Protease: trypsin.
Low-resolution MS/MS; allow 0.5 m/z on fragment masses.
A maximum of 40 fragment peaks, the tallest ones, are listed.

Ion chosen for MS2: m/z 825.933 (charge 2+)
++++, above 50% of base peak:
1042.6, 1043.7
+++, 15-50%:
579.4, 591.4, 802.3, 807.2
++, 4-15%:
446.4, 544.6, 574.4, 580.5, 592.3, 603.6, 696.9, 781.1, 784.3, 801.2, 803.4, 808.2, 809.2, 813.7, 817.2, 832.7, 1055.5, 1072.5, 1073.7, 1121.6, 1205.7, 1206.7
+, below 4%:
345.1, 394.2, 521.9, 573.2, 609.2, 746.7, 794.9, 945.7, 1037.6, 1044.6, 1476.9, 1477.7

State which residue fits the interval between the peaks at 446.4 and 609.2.
Gap 162.8: tyrosine (Y), residue mass 163.1.

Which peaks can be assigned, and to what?
y5 (579.4) | y8 (832.7) | y9 (945.7) | y10 (1042.6) | y10^2 (521.9) | y11 (1205.7) | y11^2 (603.6) | b4 (446.4) | b5 (609.2) | b10 (1072.5) | b14 (1476.9) | b5-H2O (591.4) | b7-NH3 (802.3) | b10-NH3 (1055.5) | p-H2O^2 (817.2) | y5 M+1 (580.5) | b7-NH3 M+1 (803.4) | y10 M+1 (1043.7) | b10 M+1 (1073.7) | y11 M+1 (1206.7) | b14 M+1 (1477.7)

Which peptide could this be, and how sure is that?
TNTEYPLPGVPHAVR 99%

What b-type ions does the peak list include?
b4, b5, b10 and b14.

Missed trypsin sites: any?
It has none.

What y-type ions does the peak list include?
y5, y8, y9, y10 and y11.

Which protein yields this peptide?
Glyoxal oxidase (M408DRAFT_73415, A0A0C2WIC0), residues 243 to 257.